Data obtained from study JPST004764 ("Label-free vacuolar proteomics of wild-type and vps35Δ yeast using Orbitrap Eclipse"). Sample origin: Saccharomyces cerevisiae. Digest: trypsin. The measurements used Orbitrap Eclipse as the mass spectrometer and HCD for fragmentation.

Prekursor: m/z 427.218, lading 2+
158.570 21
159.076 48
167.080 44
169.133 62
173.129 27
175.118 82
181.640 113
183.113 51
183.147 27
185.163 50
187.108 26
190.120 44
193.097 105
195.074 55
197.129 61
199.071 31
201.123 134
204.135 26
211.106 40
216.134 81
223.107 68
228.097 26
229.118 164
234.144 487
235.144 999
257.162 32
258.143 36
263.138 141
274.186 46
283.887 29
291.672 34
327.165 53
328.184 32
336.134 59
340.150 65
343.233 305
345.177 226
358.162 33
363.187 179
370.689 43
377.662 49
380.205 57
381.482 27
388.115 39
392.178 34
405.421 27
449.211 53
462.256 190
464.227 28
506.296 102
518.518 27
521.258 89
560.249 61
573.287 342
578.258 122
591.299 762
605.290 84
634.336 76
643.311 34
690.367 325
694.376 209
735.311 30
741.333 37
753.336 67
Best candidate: YVEVESK
Assignment confidence: very strong, 99%
Other candidates: none
PTMs: none
Calculated monoisotopic mass: 852.4229 Da
Intensity explained: 60%
Cleavages seen: 5 of 6
Stretches of unproven order: S6-K7
Matched peaks:
m/z 234.144: y2 +SK
m/z 363.187: y3 +E
m/z 462.256: y4 +V
m/z 591.299: y5 +E
m/z 690.367: y6 +V
m/z 263.138: b2 +YV
m/z 392.178: b3 +E
m/z 216.134: y2-H2O
m/z 345.177: y3-H2O
m/z 573.287: y5-H2O
m/z 235.144: a2
m/z 201.123: internal-VE-CO
m/z 211.106: internal-VE-H2O
m/z 229.118: internal-VE
m/z 328.184: internal-VEV
m/z 340.150: internal-EVE-H2O
m/z 358.162: internal-EVE